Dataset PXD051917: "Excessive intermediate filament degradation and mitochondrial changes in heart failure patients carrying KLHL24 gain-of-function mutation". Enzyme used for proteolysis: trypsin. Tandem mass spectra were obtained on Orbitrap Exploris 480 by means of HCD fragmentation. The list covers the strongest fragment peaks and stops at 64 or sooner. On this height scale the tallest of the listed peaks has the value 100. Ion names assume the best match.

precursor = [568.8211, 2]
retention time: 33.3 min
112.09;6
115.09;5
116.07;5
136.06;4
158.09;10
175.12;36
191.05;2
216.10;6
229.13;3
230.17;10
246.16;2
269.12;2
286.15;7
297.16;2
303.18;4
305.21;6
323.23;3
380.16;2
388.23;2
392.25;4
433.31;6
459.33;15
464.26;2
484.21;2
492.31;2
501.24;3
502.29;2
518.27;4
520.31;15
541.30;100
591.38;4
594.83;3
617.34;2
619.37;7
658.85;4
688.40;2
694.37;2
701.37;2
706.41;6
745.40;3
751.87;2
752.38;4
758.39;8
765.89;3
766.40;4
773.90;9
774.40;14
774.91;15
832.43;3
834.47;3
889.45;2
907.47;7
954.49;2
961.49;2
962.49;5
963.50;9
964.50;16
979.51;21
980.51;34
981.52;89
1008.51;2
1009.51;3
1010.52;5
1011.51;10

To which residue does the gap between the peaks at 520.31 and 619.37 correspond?
Gap: 99.06 | Match: valine (V) | Residue mass: 99.07

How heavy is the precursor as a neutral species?
1135.628 Da, i.e. (m/z − 1.00728) × 2.

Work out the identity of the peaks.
{"175.12": "y1+", "520.31": "b2+", "158.09": "y1-NH3+", "619.37": "b3+", "286.15": "y2-NH3+", "112.09": "immonium R-NH3", "305.21": "tag ion", "706.41": "b4+", "303.18": "y2+", "518.27": "y4+", "392.25": "b1+", "591.38": "a3+", "745.40": "y6+", "501.24": "y4-NH3+", "834.47": "b5+", "688.40": "b4-H2O+", "502.29": "b2-H2O+", "492.31": "a2+", "617.34": "y5+"}

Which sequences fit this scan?
(tmtpro)-SQVSQQR
Posterior probability: 99%

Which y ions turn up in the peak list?
y1, y2, y4, y5 and y6.

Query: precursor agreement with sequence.
The mass error is +0.5 ppm, as the calculated m/z is 568.8208.

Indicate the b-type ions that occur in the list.
b1, b2, b3, b4 and b5.

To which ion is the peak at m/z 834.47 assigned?
m/z 834.47 is identified as b5+, representing the first 5 residues (SQVSQ), charge 1+.